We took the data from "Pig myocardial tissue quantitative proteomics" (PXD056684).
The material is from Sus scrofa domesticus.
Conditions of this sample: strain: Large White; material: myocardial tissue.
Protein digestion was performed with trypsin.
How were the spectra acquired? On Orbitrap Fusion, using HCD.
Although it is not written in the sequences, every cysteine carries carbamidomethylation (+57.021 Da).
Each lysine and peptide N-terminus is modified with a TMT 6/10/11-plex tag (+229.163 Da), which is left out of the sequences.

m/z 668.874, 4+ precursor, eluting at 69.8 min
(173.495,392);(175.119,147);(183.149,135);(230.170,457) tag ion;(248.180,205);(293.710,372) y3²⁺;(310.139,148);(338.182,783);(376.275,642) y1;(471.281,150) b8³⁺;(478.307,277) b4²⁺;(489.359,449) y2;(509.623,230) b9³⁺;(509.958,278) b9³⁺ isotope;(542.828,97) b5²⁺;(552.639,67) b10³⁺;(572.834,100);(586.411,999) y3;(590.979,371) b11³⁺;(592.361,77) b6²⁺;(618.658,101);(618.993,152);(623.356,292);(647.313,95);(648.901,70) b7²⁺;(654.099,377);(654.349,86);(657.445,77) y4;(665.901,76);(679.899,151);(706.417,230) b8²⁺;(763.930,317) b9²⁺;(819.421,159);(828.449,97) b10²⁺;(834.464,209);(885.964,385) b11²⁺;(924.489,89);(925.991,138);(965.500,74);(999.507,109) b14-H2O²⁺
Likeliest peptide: RKPDEVLDDEDTGSAPLK
Estimated confidence: 0.99
Close rivals: n/a
PTMs: only the fixed ones | Calculated monoisotopic mass: 2671.4637 Da | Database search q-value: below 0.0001 | Protein match: Basigin (BSG, A0A0B8RT65) | Neutral mass: 2671.467 Da | Residues whose order the peaks leave open: R1-D4, T12-S14